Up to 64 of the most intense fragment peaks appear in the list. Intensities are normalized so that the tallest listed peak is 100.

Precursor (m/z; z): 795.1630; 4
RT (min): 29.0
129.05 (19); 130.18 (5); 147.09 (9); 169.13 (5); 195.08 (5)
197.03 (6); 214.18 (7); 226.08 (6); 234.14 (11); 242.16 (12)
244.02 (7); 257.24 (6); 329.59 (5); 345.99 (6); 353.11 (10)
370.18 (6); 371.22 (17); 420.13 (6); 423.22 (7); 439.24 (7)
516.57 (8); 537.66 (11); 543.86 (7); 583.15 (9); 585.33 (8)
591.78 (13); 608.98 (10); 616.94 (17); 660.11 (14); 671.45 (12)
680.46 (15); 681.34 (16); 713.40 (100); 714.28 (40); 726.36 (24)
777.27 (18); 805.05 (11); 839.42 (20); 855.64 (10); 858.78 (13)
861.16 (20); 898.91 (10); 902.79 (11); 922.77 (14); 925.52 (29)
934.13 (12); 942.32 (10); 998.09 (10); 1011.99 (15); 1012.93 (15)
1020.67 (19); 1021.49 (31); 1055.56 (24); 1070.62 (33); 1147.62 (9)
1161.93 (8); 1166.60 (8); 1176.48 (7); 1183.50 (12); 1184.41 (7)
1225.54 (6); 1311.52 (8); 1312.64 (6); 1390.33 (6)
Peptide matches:
#1 QLQQQREEKEQLSLQQQSEINQLHSK | 0.99
Modifications: none
Formula: C132H221N43O48
Cleavages seen: 12 of 25
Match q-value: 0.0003
Order not fixed by the main ion series: Q1-L2, Q4-S13, L14-Q15, S18-E19, N21-Q22
Peak assignments: 129.05 [y1-H2O] | 147.09 [y1] | 214.18 [a2] | 234.14 [y2] | 242.16 [b2] | 353.11 [b3-NH3 or y3-H2O] | 370.18 [b3] | 371.22 [y3] | 713.40 [b11^2+ or y18^3+] | 726.36 [y6] | 777.27 [y13^2+] | 839.42 [y7] | 861.16 [b14-H2O^2+] | 898.91 [b22^3+] | 934.13 [b15^2+] | 998.09 [b16^2+] | 1055.56 [y9] | 1166.60 [y10-NH3] | 1183.50 [y10] | 1184.41 [y10 M+1] | 1311.52 [y11] | 1312.64 [y11 M+1]

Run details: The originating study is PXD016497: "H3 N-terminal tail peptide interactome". Taxon: Xenopus laevis. The sample: material: egg extract; extract: biotinylated H3.3 N-terminal tail peptide pull-down, streptavidin beads. Protease used: trypsin. Measured on Orbitrap Fusion (HCD). Low-resolution MS/MS; allow 0.5 m/z on fragment masses.